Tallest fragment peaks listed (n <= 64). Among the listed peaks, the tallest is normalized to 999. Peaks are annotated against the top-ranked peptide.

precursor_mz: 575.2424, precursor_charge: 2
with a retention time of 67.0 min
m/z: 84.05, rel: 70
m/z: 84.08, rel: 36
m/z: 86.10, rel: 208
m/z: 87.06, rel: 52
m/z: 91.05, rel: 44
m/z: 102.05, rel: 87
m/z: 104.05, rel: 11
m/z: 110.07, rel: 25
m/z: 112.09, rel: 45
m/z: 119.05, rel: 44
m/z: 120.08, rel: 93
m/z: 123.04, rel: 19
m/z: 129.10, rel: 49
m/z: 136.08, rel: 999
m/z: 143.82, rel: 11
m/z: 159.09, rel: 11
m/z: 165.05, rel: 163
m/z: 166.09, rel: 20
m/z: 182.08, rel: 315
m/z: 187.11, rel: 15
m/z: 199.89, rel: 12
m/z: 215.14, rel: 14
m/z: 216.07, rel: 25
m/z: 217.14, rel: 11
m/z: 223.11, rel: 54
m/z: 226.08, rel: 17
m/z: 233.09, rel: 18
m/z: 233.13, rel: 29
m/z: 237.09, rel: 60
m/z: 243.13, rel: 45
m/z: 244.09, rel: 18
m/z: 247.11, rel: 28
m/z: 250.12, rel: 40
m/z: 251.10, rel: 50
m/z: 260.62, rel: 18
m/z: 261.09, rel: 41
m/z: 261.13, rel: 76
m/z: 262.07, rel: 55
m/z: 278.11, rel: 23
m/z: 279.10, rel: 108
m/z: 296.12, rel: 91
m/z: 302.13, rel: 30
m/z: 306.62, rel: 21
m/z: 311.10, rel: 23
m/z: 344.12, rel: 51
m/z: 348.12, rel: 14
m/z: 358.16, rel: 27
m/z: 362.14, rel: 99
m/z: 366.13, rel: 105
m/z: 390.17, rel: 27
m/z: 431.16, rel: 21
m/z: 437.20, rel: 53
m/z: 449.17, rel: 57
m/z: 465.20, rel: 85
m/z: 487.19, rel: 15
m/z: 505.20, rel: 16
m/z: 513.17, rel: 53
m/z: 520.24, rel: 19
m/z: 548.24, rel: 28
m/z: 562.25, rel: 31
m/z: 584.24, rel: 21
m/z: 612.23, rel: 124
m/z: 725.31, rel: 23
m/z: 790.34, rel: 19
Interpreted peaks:
- y1+ +Y, 182.08
- y2+ +N, 296.12
- b2+ +YS, 251.10
- b3+ +D, 366.13
- b4+ +V, 465.20
- b5+ +M[+15.9949], 612.23
- b6+ +L, 725.31
- y2-H2O+, 278.11
- y2-NH3+, 279.10
- y4-H2O+, 520.24
- b2-H2O+, 233.09
- b3-H2O+, 348.12
- b5-CH4SO+, 548.24
- a2+, 223.11
- a4+, 437.20
- a5+, 584.24
- internal LE-CO, 215.14
- internal EN-H2O, 226.08
- internal M[+15.9949]L-CO, 233.13
- internal LE, 243.13
- internal EN, 244.09
- internal VM[+15.9949], 247.11
- internal M[+15.9949]L, 261.13
- internal SDV, 302.13
- internal DVM[+15.9949], 362.14
- internal M[+15.9949]LE, 390.17
- internal SDVM[+15.9949], 449.17
- Imm-E-H2O, 84.05
- Imm-L/I, 86.10
- Imm-N, 87.06
- Imm-E, 102.05
- Imm-M, 104.05
- Imm-Y, 136.08
Call: YSDVM[+15.9949]LENY, probability 99%
Modified residues: oxidation on M5; Elemental formula: C50H72N10O19S; Precursor mass error: +0.6 ppm; Bonds covered: 7 of 8; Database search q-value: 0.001

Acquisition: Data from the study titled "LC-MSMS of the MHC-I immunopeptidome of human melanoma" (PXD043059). The sample was prepared from Homo sapiens. Sample conditions: extract: MHC class I immunoprecipitated peptides. The workflow contained no protease digestion step. Acquisition was done on orbitrap.